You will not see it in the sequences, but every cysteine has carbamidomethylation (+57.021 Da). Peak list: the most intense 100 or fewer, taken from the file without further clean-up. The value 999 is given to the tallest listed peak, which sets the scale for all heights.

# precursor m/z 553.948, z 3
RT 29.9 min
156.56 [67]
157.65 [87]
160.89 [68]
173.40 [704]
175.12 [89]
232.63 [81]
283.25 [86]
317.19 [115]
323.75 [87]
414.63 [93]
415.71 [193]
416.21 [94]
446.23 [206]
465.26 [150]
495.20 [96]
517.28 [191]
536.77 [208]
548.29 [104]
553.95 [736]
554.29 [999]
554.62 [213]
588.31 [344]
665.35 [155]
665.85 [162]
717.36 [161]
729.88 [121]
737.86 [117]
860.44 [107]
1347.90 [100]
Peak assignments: y1 175.12; y3 317.19; y4 446.23; y5 517.28; y6 588.31; y7 717.36; y12++ 665.35; b7++ 415.71; b9++ 536.77; precursor+++ 553.95; precursor+++ isotope 554.29; precursor+++ 2nd isotope 554.62
Possible sequences: {"SDKIRDDLEAAEAAR": "99%"}
Modified residues: none
Intensity explained: 61%
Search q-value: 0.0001
Source protein: ATP synthase subunit b (atpF, A0A0D8FWR0)
Organism: Ferrimicrobium acidiphilum
Order not shown by the fragments: S1-K3, I4-D7

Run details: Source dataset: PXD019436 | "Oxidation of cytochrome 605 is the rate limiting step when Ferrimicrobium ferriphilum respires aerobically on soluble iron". The biological source of the sample is Ferrimicrobium acidiphilum DSM 19497. The sample: run type: fraction series; strain: DSM 19497; material: cells; fraction: basic reverse phase fraction 02. The protease used was trypsin. Mass spectrometer: Orbitrap Fusion. Fragmentation method: HCD.